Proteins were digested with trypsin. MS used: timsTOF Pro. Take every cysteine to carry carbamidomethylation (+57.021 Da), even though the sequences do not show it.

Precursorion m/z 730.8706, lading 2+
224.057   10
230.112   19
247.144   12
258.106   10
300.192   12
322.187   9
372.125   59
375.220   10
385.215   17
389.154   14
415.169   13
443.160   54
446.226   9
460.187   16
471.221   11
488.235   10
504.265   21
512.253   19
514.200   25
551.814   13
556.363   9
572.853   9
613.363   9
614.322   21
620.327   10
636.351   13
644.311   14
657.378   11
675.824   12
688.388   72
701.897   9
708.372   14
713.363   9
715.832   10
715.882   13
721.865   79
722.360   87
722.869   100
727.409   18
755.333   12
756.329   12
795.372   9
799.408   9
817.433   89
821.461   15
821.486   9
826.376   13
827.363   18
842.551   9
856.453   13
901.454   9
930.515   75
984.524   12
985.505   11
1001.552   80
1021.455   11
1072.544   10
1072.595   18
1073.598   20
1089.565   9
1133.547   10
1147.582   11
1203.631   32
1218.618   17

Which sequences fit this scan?
- QEMAAIEALEDIK, very high, 99%

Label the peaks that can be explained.
375.22	y(3) +DIK
504.27	y(4) +E
688.39	y(6) +AL
817.43	y(7) +E
930.52	y(8) +I
1001.55	y(9) +A
1072.60	y(10) +A
1203.63	y(11) +M
258.11	b(2) +QE
389.15	b(3) +M
460.19	b(4) +A
644.31	b(6) +AI
799.41	y(7)-H2O
984.52	y(9)-NH3
372.13	b(3)-NH3
443.16	b(4)-NH3
514.20	b(5)-NH3
755.33	b(7)-H2O
756.33	b(7)-NH3
826.38	b(8)-H2O
827.36	b(8)-NH3
230.11	a(2)
721.87	precursor-H2O^2+
722.36	precursor-NH3^2+
1073.60	y(10) M+1

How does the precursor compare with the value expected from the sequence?
The calculated value is m/z 730.8687, and the resulting error is +2.6 ppm.

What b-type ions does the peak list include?
b2, b3, b4 and b6.

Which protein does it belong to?
Splicing factor YJU2 (EDS130_LOCUS35292, A0A815K3P7, Adineta ricciae), residues 146 to 158 (not unique: other genes encoding it, 8).

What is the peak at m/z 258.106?
m/z 258.106 represents b(2), namely the first 2 residues (QE), charge 1+.